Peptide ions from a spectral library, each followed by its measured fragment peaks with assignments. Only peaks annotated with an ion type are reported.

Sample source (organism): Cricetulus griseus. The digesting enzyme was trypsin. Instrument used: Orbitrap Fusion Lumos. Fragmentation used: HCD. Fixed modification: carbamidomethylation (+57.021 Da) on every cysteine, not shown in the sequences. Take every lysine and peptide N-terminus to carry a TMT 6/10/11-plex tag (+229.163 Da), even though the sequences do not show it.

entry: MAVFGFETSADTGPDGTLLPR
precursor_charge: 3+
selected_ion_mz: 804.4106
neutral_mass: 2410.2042
ions:
- [120.081, 70.2, "Imm-F"]
- [159.076, 4.9, "int. SA"]
- [175.119, 20.8, "y1"]
- [177.102, 7.9, "int. FG-CO"]
- [183.149, 5.1, "int. LP-CO"]
- [185.092, 5.0, "int. PD-CO"]
- [199.071, 4.7, "int. DT-H2O"]
- [205.097, 7.3, "int. FG"]
- [211.144, 4.8, "int. LP"]
- [213.087, 13.5, "int. PD"]
- [217.082, 6.2, "int. DT"]
- [230.170, 54.0, "intact tag"]
- [255.145, 15.8, "y2-NH3"]
- [270.109, 12.2, "int. GPD"]
- [272.172, 48.2, "y2"]
- [274.103, 4.7, "int. SAD"]
- [277.118, 6.8, "int. FE"]
- [333.216, 4.5, "a1"]
- [361.211, 15.4, "b1"]
- [371.157, 4.8, "int. DTGP"]
- [385.256, 12.5, "y3"]
- [404.253, 7.6, "a2"]
- [432.248, 38.2, "b2"]
- [498.341, 8.8, "y4"]
- [503.322, 8.0, "a3"]
- [531.317, 60.4, "b3"]
- [656.409, 53.1, "y6"]
- [678.385, 36.5, "b4"]
- [735.406, 100.0, "b5"]
- [771.436, 9.9, "y7"]
- [854.479, 19.5, "a6"]
- [868.489, 29.3, "y8"]
- [882.475, 37.8, "b6"]
- [925.510, 29.1, "y9"]
- [983.525, 6.5, "a7"]
- [1011.517, 22.7, "b7"]
- [1012.520, 22.7, "b7 isotope"]
- [1026.558, 17.6, "y10"]
- [1027.561, 18.2, "y10 isotope"]
- [1112.566, 5.7, "b8"]
- [1141.586, 13.3, "y11"]
- [1142.587, 14.6, "y11 isotope"]
- [1212.621, 4.4, "y12"]
Confidence: 99%

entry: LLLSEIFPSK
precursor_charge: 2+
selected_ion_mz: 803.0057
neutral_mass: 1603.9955
ions:
- [120.081, 6.6, "Imm-F"]
- [230.170, 100.0, "intact tag"]
- [315.260, 26.3, "a1"]
- [330.167, 9.1, "int. LSE"]
- [343.255, 49.6, "b1"]
- [376.276, 26.9, "y1"]
- [428.344, 8.5, "a2"]
- [456.338, 53.1, "b2"]
- [560.361, 94.7, "y3"]
- [569.422, 26.0, "b3"]
- [575.335, 7.2, "y8++"]
- [656.453, 13.6, "b4"]
- [707.429, 47.3, "y4"]
- [757.502, 8.7, "a5"]
- [767.487, 13.6, "b5-H2O"]
- [785.497, 61.8, "b5"]
- [820.511, 8.4, "y5"]
- [898.583, 44.9, "b6"]
- [1036.589, 16.8, "y7"]
- [1045.649, 22.2, "b7"]
Confidence: 99%

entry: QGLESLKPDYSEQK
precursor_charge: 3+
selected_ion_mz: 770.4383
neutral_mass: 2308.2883
ions:
- [213.087, 2.5, "int. PD"]
- [230.170, 100.0, "intact tag"]
- [330.235, 11.2, "a1"]
- [358.230, 15.9, "b1"]
- [376.277, 20.9, "y1"]
- [415.251, 10.1, "b2"]
- [487.309, 3.9, "y2-NH3"]
- [500.341, 6.1, "a3"]
- [504.336, 13.1, "y2"]
- [528.336, 9.2, "b3"]
- [558.383, 2.9, "int. SLK"]
- [607.880, 18.7, "b7++"]
- [629.383, 4.3, "a4"]
- [633.378, 6.1, "y3"]
- [657.378, 15.7, "b4"]
- [713.921, 28.0, "b9++"]
- [716.416, 2.5, "a5"]
- [720.411, 10.4, "y4"]
- [726.910, 4.1, "y8++"]
- [744.411, 15.1, "b5"]
- [764.766, 3.9, "precursor-NH3+++"]
- [826.969, 3.6, "y10++"]
- [829.500, 4.8, "a6"]
- [839.477, 3.8, "b6-H2O"]
- [857.495, 8.8, "b6"]
- [883.474, 32.0, "y5"]
- [891.490, 3.0, "y11++"]
- [903.491, 3.9, "b12++"]
- [976.539, 6.1, "y13++"]
- [998.503, 4.4, "y6"]
- [1095.554, 49.2, "y7"]
- [1214.754, 4.4, "b7"]
Confidence: 99%

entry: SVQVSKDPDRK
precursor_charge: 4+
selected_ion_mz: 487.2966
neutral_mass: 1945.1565
ions:
- [230.170, 33.3, "intact tag"]
- [258.179, 1.7, "y2-NH3++"]
- [266.692, 19.7, "y2++"]
- [289.208, 1.7, "a1"]
- [317.203, 6.5, "b1"]
- [364.220, 8.9, "y4-NH3++"]
- [369.190, 1.6, "int. PDR"]
- [372.732, 100.0, "y4++"]
- [376.277, 8.5, "y1"]
- [388.277, 2.7, "a2"]
- [416.271, 8.0, "b2"]
- [473.293, 1.5, "int. KD"]
- [515.352, 3.2, "y2-NH3"]
- [516.336, 1.6, "a3"]
- [544.330, 9.4, "b3"]
- [560.325, 5.3, "int. SKD"]
- [592.856, 1.5, "b7-H2O++"]
- [593.350, 1.6, "b7-NH3++"]
- [601.862, 64.6, "b7++"]
- [615.404, 1.5, "a4"]
- [630.378, 7.0, "y3-NH3"]
- [643.398, 5.0, "b4"]
- [643.878, 1.9, "y7-NH3++"]
- [652.390, 1.6, "y7++"]
- [659.393, 3.7, "int. VSKD"]
- [707.901, 2.3, "b9++"]
- [727.431, 3.1, "y4-NH3"]
- [730.431, 2.4, "b5"]
- [744.458, 2.0, "y4"]
Confidence: 99%